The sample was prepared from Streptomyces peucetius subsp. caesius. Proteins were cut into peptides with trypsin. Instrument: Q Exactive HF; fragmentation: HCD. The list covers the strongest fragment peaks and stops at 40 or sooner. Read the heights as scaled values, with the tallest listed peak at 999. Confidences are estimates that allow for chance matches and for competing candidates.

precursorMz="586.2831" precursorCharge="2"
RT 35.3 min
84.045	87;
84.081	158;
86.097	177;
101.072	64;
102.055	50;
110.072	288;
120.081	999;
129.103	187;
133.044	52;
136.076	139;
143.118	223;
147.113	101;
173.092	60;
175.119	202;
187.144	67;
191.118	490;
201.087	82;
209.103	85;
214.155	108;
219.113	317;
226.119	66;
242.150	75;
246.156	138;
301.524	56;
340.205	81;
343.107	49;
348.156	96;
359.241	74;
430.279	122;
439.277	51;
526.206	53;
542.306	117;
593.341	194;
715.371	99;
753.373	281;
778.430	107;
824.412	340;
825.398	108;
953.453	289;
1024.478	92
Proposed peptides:
  FAEAC[Carbamidomethyl]YAIAR, 99%
Modified residues: carbamidomethylation on C5
Chemical formula: C52H78N14O15S
Monoisotopic mass: 1170.5492 Da
Mass error: +2.1 ppm
Bond coverage: 8 of 9
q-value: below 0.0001
Protein's organism: Streptomyces peucetius
Observed mass: 1170.552 Da
Marked peaks: 175.12 [y1] | 246.16 [y2] | 359.24 [y3] | 430.28 [y4] | 593.34 [y5] | 753.37 [y6] | 824.41 [y7] | 953.45 [y8] | 219.11 [b2] | 348.16 [b3] | 191.12 [a2] | 173.09 [int(AE-CO)] | 201.09 [int(AE)] | 84.05 [immonium E-H2O] | 86.10 [immonium L/I] | 102.06 [immonium E] | 120.08 [immonium F] | 133.04 [immonium C(cam)] | 136.08 [immonium Y]